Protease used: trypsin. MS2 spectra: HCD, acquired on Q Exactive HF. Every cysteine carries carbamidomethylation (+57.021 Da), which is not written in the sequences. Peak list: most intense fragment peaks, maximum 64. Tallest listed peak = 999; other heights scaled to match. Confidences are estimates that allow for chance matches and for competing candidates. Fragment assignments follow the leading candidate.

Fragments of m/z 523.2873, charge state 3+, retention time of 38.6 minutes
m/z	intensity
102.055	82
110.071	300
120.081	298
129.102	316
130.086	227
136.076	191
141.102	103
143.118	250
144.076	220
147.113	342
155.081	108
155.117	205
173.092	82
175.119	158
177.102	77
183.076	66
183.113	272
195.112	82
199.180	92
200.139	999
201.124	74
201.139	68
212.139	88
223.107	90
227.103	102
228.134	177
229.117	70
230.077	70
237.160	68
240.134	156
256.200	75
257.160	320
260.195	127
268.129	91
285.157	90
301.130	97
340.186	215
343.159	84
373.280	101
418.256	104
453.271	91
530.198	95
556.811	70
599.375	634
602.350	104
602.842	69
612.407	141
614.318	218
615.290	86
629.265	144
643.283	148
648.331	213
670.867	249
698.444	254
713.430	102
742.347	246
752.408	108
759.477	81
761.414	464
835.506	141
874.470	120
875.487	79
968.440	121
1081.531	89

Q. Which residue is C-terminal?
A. Residue: lysine (K).

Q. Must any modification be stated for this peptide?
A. None to report.

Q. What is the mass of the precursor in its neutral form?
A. 1566.840 Da, obtained as 3 × (m/z − 1.00728).

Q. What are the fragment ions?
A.
102.055  Imm-E
110.071  Imm-H
129.102  y1-H2O
130.086  y1-NH3
136.076  Imm-Y
147.113  y1
200.139  a2
228.134  b2
260.195  y2
340.186  internal-PEL
343.159  internal-LDN
373.280  y3
418.256  y7(2+)
453.271  internal-PELI
530.198  internal-DNYH
556.811  y9(2+)
599.375  y5
614.318  y10(2+)
670.867  y11(2+)
698.444  y6
835.506  y7

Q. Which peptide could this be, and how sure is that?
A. {"NLLDNYHVPELIK": "99%"}

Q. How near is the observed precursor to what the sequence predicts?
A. The theoretical m/z is 523.2875, which gives an error of -0.3 ppm.

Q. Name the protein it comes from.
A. Leucine-rich PPR motif-containing protein, mitochondrial (LRPPRC, F6YN63), residues 629 to 641.

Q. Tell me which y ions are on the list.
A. y1, y2, y3, y5, y6, y7, y9, y10 and y11.

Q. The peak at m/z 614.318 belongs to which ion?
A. The peak at m/z 614.318 is the ion y10(2+), which here means the last 10 residues (DNYHVPELIK), charge 2+.